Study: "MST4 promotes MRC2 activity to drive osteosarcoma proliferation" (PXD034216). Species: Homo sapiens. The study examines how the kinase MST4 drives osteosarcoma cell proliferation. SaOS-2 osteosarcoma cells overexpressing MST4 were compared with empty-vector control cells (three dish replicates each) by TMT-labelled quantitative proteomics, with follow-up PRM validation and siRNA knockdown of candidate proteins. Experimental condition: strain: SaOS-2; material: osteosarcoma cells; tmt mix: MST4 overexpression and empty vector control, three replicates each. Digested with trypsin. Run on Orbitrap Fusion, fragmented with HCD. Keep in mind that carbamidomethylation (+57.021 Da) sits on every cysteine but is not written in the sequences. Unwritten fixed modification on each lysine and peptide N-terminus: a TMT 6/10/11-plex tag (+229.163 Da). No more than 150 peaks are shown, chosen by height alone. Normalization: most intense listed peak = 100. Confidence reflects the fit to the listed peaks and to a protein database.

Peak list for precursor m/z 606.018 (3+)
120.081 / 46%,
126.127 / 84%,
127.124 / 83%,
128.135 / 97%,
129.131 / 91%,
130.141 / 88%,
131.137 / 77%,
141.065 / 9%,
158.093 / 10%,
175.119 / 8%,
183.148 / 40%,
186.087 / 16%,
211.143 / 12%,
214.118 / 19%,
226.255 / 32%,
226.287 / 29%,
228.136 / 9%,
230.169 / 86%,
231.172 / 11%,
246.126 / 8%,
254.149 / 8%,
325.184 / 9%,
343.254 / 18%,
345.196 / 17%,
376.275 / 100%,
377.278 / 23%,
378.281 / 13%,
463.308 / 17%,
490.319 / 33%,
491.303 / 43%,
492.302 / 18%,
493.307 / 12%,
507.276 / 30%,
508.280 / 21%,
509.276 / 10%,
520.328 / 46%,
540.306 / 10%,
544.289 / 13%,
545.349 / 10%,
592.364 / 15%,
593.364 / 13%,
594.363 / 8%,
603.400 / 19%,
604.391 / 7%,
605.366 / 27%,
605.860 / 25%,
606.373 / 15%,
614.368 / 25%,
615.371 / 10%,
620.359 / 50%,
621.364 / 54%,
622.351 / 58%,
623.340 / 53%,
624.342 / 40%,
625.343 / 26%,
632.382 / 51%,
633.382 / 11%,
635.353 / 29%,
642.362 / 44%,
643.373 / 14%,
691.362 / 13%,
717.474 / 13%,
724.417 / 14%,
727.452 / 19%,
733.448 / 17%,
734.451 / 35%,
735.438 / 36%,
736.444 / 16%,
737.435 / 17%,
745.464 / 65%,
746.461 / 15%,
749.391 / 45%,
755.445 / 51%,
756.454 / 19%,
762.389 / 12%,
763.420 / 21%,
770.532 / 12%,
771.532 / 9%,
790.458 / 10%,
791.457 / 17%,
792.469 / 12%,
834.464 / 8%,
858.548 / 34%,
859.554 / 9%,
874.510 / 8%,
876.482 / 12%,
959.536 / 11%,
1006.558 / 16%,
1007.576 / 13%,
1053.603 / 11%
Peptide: DPSLLINACLNK
Probability: 99%
Other possibilities: none in contention
Modifications: only the fixed ones; Calculated mass: 1815.0330 Da; Matched intensity: 42%; Bonds covered: 8 of 11; Protein: WD repeat-containing protein 13 (WDR13, Q9H1Z4); Protein positions: 369-380
Labelled peaks:
126.127: tag reporter
127.124: tag reporter
128.135: tag reporter
129.131: tag reporter
130.141: tag reporter
131.137: tag reporter
230.169: cleaved tag
231.172: cleaved tag M+1
345.196: b1
376.275: y1
377.278: y1 M+1
378.281: y1 M+2
490.319: y2
603.400: y3
614.368: a4
615.371: a4 M+1
642.362: b4
727.452: a5
737.435: b5-H2O
755.445: b5
756.454: b5 M+1
763.420: y4
834.464: y5
1053.603: b8